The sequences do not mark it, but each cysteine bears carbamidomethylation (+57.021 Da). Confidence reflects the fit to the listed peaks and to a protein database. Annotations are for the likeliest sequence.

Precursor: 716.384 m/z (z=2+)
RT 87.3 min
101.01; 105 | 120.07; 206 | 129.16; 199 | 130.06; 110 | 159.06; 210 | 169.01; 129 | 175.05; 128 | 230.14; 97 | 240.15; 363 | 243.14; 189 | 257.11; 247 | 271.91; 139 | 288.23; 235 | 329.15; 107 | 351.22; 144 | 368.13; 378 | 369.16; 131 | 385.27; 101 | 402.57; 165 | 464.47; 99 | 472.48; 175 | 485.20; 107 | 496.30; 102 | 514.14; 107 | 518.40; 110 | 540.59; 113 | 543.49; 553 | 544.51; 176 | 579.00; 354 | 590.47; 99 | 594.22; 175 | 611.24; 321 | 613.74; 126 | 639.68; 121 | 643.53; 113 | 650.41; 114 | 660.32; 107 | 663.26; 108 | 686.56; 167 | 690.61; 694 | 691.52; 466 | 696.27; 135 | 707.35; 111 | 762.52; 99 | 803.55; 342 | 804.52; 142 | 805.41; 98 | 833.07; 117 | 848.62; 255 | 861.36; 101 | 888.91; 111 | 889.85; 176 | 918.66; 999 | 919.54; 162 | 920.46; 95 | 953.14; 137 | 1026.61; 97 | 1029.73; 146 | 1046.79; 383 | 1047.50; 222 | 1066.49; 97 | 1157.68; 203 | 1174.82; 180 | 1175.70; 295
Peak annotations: imm F at 120.07 | b2-H2O+ at 240.15 | y2+ at 288.23 | y7++ at 402.57 | y4+ at 472.48 | b4-H2O+ at 496.30 | y5+ at 543.49 | y5+ iso1 at 544.51 | y10-H2O++ at 579.00 | y6+ at 690.61 | y7+ at 803.55 | y7+ iso1 at 804.52 | y8+ at 918.66 | y8+ iso1 at 919.54 | y9-NH3+ at 1029.73 | y9+ at 1046.79 | y10+ at 1174.82
Top candidate: EQQQDLFAALLR
Match confidence: 0.99
PTMs: none | Formula: C63H102N18O20 | Monoisotopic mass: 1430.7518 Da | Share of listed intensity explained: 43% | Backbone bonds with an ion: 8 of 11 | Organism: Toxoplasma gondii

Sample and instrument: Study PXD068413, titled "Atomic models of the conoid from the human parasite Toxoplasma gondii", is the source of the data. The sample under study is from Toxoplasma gondii. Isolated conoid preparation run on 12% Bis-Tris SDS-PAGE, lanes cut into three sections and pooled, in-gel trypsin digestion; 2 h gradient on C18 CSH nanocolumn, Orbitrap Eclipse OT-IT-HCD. Enzymatic digestion was performed using trypsin. Source instrument: Orbitrap Eclipse. The fragment scans are low resolution (about ±0.5 m/z).